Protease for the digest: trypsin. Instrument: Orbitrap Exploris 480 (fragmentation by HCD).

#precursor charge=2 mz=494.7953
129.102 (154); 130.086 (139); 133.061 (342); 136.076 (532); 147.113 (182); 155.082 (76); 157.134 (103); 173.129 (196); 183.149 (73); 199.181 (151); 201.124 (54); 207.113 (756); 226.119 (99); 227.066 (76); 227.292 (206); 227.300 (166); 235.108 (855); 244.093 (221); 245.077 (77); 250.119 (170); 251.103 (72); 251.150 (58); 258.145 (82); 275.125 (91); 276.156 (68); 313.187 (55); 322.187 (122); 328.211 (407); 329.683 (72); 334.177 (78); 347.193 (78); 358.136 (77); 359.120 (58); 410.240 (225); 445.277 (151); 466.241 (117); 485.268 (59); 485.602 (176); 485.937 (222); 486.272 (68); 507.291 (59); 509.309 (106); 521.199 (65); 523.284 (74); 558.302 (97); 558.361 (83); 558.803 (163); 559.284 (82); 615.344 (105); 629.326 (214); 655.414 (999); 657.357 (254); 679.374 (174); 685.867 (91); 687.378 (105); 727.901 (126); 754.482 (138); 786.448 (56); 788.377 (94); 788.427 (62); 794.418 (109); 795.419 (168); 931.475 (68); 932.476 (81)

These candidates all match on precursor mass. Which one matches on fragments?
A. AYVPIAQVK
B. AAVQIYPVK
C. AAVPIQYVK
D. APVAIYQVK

Selected: A, AYVPIAQVK.

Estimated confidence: 99%
Ions assigned: y1-H2O (129.102), y1-NH3 (130.086), imm. Y (136.076), y1 (147.113), a2 (207.113), b2 (235.108), int(IAQ) (313.187), y6++ (328.211), b3 (334.177), int(PIAQ) (410.240), y4 (445.277), int(PIAQV) (509.309), y5 (558.361), b6 (615.344), y6 (655.414), y7 (754.482)
Another precursor seems to contribute: DQNYPGAIAIHHPNVAEK/4 at m/z 494.25, with b2 (244.093), y2 (276.156), y3 (347.193), b3 (358.136), b4 (521.199), y6 (657.357), y7 (794.418), y8 (931.475)